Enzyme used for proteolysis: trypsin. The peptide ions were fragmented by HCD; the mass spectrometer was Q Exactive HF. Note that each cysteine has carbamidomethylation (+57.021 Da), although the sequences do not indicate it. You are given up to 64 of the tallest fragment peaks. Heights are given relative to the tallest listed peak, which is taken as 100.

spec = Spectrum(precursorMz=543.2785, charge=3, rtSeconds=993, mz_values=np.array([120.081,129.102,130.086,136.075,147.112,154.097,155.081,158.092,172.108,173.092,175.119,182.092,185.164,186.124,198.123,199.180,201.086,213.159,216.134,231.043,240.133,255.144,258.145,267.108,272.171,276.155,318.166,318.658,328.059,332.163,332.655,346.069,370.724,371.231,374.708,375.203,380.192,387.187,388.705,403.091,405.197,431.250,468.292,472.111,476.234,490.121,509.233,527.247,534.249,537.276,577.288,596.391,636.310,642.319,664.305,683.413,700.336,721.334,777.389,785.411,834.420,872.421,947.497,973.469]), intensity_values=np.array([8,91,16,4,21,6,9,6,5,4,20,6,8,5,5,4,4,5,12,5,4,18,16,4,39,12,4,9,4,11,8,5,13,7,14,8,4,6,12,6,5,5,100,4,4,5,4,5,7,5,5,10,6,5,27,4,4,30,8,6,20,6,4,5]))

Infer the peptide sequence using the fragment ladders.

The precursor has m/z 543.2785 and charge 3+, which gives a neutral mass of 1626.814 Da.

y-ion ladder, read starting at the C-terminus, from H2O plus a proton (19.018):
y1 147.112: +128.094 = K
y2 276.155: +129.043 = E
y3 405.197: +129.042 = E
y4 476.234: +71.037 = A
y5 577.288: +101.054 = T
y6 664.305: +87.017 = S
y7 721.334: +57.029 = G
y8 834.420: +113.086 = L/I
y9 947.497: +113.077 = L/I
Subtracting the last y ion from MH+: 680.32 = a stretch that the mass alone does not identify

Sequence with mass gaps: [680.32 Da]LLGSTAEEK. L stands for leucine or isoleucine, which have the same mass.

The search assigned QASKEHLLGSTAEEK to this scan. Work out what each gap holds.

680.32 = QASKEH (calculated 680.324)
The peptide's calculated mass is 1626.821 Da.

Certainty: 99%
Peak annotations: {"y1-H2O": 129.102, "y1-NH3": 130.086, "y1": 147.112, "a2": 172.108, "b2-H2O": 182.092, "y2-H2O": 258.145, "y2": 276.155, "b6-H2O^2+": 332.163, "y6^2+": 332.655, "int(EHL)": 380.192, "y3-H2O": 387.187, "b7-H2O^2+": 388.705, "y3": 405.197, "y4": 476.234, "b5-NH3": 527.247, "p-H2O^3+": 537.276, "y5": 577.288, "y6": 664.305, "y7": 721.334, "b7-NH3": 777.389, "y8": 834.420, "y9": 947.497}